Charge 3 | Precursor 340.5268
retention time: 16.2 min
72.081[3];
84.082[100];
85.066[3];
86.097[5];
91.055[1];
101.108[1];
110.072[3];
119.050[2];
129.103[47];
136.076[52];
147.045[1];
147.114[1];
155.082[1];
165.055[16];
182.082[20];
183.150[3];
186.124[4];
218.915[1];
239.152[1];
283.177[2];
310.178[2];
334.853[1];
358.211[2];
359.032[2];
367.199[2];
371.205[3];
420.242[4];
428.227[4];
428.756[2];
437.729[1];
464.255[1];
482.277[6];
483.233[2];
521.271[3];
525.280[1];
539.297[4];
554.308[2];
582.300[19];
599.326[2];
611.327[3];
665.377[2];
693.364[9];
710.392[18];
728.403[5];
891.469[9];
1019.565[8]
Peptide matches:
1) KVRDGPGKY	confident
Chemical formula: C45H74N14O13
Calculated monoisotopic mass: 1018.5560 Da
Error: +2.5 ppm
Intensity explained: 65%
Source protein: Ubiquitin carboxyl-terminal hydrolase 5 (USP5, P45974)
Organism: Homo sapiens
Observed mass: 1018.559 Da
Ions assigned: 72.08 = immonium V, 84.08 = immonium K-NH3, 101.11 = a1, 136.08 = immonium Y, 182.08 = y1, 283.18 = int(PGK), 310.18 = y2, 334.85 = parent-NH3+++, 367.20 = y3, 371.21 = int(VRD), 428.23 = int(VRDG), 437.73 = y8-NH3++, 464.26 = y4, 482.28 = b4-NH3, 521.27 = y5, 539.30 = b5-NH3, 693.36 = b7-NH3, 710.39 = b7, 891.47 = y8, 1019.57 = parent

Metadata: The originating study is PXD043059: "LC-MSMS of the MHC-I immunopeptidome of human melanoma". Organism(s): Homo sapiens. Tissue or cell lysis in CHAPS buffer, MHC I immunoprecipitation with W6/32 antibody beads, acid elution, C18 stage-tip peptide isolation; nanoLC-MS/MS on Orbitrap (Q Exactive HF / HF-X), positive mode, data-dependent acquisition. Recorded for this sample: extract: MHC class I immunoprecipitated peptides. The experiment did not involve protease digestion of the sample.